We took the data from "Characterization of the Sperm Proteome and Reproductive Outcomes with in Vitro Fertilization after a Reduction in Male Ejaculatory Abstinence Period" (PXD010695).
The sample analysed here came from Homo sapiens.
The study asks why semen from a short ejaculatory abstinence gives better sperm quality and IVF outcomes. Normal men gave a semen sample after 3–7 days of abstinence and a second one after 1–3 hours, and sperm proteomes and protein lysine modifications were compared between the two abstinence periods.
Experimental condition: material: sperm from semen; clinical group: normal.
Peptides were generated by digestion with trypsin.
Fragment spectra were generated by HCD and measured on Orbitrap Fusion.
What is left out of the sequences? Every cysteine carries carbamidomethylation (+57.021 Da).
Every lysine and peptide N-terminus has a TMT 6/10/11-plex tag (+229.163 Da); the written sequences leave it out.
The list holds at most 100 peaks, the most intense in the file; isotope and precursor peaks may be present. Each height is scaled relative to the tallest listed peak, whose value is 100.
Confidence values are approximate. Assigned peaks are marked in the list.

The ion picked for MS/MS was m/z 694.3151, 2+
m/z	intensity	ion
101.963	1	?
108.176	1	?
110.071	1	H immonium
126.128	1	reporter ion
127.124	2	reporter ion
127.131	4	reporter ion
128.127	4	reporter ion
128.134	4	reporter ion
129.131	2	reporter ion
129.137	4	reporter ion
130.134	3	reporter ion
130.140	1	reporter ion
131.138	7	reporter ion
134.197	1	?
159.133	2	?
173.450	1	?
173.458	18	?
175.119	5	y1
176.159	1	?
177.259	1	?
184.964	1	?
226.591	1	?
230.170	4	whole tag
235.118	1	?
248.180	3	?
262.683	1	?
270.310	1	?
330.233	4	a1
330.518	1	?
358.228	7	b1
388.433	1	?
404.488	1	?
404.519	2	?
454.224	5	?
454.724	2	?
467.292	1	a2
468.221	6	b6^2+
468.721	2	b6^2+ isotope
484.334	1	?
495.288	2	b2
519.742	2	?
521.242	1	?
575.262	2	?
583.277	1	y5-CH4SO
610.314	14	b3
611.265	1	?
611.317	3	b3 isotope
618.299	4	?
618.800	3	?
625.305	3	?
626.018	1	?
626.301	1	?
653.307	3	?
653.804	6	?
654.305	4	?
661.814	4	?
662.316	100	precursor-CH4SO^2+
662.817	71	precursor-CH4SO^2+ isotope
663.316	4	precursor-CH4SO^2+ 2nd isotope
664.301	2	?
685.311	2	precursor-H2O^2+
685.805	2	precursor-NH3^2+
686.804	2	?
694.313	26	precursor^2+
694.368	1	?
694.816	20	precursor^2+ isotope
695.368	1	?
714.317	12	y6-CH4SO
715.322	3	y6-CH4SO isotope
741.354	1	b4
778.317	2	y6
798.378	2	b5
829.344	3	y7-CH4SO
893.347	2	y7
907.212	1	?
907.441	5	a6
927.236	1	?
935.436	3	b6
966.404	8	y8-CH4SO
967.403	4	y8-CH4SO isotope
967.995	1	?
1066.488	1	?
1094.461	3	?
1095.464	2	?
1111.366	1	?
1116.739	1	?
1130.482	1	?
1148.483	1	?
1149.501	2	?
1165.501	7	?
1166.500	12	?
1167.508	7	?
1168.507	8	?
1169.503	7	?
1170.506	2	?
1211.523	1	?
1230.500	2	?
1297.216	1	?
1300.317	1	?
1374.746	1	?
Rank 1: QHDMGHMM(ox)R
ID confidence: likely
Other contenders: QHDMGHM(ox)MR, unlikely
Same sequence; the site is what is uncertain.
Protein: Fibronectin (FN1, P02751)